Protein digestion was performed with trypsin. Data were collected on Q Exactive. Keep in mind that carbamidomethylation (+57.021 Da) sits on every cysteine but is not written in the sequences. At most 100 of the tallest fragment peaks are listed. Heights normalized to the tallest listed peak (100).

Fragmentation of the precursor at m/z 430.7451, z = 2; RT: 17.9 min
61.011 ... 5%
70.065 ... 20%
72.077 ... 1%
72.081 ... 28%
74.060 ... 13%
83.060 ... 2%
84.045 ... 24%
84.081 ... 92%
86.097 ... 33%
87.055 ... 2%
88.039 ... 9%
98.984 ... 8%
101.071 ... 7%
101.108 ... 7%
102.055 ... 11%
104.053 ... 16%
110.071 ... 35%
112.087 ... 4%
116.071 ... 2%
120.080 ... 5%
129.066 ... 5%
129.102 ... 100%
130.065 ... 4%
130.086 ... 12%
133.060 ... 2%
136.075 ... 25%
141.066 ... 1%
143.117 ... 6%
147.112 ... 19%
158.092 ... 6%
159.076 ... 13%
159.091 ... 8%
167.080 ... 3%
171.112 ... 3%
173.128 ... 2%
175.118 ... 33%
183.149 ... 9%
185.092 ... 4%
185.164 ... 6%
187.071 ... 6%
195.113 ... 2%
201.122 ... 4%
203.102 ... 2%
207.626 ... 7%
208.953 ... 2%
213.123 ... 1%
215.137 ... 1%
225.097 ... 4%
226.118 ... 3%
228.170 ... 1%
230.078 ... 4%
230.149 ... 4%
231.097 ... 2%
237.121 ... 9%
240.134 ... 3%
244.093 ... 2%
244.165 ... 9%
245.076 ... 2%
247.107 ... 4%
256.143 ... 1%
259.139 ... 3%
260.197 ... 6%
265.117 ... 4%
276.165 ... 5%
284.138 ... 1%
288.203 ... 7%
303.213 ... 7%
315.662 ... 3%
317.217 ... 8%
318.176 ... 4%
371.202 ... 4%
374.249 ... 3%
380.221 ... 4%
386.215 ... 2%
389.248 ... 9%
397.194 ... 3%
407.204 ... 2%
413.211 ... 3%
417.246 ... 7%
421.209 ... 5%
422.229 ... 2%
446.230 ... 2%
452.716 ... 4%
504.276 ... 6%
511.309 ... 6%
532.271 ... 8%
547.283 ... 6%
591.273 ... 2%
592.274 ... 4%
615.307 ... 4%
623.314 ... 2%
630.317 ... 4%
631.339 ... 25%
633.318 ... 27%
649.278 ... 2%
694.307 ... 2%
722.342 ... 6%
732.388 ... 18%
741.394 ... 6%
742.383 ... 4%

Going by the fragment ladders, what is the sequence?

Precursor neutral mass is 859.476 Da (m/z 430.7451, charge state 2+).

With water plus a proton (19.018) as the starting point, the y ladder from the C-terminus reads:
y1 175.118: +156.100 = R
y2 276.165: +101.047 = T
y3 389.248: +113.083 = L/I
y4 504.276: +115.028 = D
y5 633.318: +129.042 = E
y6 732.388: +99.070 = V
From the last y ion to the intact peptide (MH+): 128.09 = K

The peptide matched here is KVEDITR; its mass is calculated as 859.476 Da. The ladders do not distinguish L from I.

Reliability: 99%
Matched peaks: 175.118 [y1], 276.165 [y2], 389.248 [y3], 504.276 [y4], 633.318 [y5], 732.388 [y6], 228.170 [b2], 158.092 [y1-NH3], 259.139 [y2-NH3], 615.307 [y5-H2O], 101.108 [a1], 422.229 [p-NH3 2+], 72.081 [immonium V], 74.060 [immonium T], 84.045 [immonium E-H2O], 84.081 [immonium K-NH3], 86.097 [immonium L/I], 88.039 [immonium D], 102.055 [immonium E], 112.087 [immonium R-NH3]